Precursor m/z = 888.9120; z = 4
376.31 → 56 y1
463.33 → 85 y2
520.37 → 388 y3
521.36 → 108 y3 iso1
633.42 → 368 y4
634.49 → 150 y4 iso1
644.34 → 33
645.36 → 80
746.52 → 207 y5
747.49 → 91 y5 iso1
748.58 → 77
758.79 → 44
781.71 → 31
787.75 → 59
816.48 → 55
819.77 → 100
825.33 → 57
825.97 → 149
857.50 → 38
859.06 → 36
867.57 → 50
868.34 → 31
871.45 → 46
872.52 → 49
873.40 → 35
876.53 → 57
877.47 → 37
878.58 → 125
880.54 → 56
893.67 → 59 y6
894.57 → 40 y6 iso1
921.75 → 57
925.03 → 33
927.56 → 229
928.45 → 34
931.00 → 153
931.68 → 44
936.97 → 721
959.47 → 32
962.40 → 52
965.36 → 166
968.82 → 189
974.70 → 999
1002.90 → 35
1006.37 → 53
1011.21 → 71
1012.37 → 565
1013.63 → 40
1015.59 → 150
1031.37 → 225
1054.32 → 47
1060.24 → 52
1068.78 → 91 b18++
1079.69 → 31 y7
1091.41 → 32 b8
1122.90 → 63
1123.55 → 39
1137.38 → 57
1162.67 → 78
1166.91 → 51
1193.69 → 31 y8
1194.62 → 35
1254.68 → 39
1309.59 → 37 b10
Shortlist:
#1 (tmt)-ADEESDSQMSPSHSSTDDHSNWFIIGSK(tmt): 99%
Modified residues: a TMT 6/10/11-plex tag on the N-terminus and a TMT 6/10/11-plex tag on K28 | Formula: C144[13C]8H228N38[15N]2O56S | Error: +1.0 ppm | Explained intensity: 24% | Bond coverage: 11 of 27 | Protein's organism: Homo sapiens

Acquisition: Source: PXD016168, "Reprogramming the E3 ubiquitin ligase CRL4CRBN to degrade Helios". Organism(s): Homo sapiens. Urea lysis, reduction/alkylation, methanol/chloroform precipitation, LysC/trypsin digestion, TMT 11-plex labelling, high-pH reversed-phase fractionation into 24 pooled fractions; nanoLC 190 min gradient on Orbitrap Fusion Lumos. The sample: run type: fraction series; strain: Jurkat; material: cells; health: T-cell acute lymphoblastic leukemia cell line; time: 4 hours; tmt channels: vehicle (DMSO) x3, ALV1 1 µM, ALV2 1 µM; fraction: 7. Digested with trypsin. Instrument: Orbitrap Fusion Lumos, CID. Expect fragment mass errors of up to 0.5 m/z.